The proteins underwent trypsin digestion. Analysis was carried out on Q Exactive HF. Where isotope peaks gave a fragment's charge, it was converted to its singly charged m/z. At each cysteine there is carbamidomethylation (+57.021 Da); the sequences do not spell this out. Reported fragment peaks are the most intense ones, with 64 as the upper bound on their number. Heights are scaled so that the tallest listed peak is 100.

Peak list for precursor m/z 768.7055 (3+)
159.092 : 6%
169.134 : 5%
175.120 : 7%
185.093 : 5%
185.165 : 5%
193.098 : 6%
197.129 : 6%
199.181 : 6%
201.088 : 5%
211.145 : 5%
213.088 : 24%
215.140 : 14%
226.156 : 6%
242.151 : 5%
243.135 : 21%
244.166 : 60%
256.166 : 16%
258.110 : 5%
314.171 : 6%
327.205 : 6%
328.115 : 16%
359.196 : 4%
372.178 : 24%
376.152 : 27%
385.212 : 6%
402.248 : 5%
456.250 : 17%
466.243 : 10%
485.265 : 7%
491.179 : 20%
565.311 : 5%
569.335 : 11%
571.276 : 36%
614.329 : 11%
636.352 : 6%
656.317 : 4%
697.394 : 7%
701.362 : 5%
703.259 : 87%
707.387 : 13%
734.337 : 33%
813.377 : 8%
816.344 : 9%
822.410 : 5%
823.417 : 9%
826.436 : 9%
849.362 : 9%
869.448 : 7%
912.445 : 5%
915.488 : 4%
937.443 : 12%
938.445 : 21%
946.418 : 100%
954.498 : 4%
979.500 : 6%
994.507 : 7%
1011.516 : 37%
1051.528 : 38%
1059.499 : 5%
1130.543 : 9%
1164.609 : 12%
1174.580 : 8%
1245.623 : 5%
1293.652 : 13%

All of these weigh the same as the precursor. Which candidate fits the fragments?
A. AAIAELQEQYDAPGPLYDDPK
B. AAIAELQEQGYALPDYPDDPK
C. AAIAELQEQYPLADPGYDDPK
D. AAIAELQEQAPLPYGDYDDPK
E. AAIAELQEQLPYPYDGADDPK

The answer is B. b and y ions matched in the spectrum: 9 for A, 18 for B, 9 for C, 9 for D and 10 for E.

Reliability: very high
Fragment annotation:
244.166  y2 +PK
359.196  y3 +D
571.276  y5 +PD
734.337  y6 +Y
849.362  y7 +D
946.418  y8 +P
1059.499  y9 +L
1130.543  y10 +A
256.166  b3 +AAI
327.205  b4 +A
456.250  b5 +E
569.335  b6 +L
697.394  b7 +Q
826.436  b8 +E
954.498  b9 +Q
1011.516  b10 +G
1174.580  b11 +Y
1245.623  b12 +A
226.156  y2-H2O
994.507  b10-NH3
185.093  int. PD-CO
201.088  int. AE
211.145  int. LP
213.088  int. PD
215.140  int. EL-CO
242.151  int. LQ
243.135  int. EL
258.110  int. QE
314.171  int. IAE
328.115  int. PDD
376.152  int. PDY
385.212  int. AIAE
491.179  int. DYPD
703.259  int. PDYPDD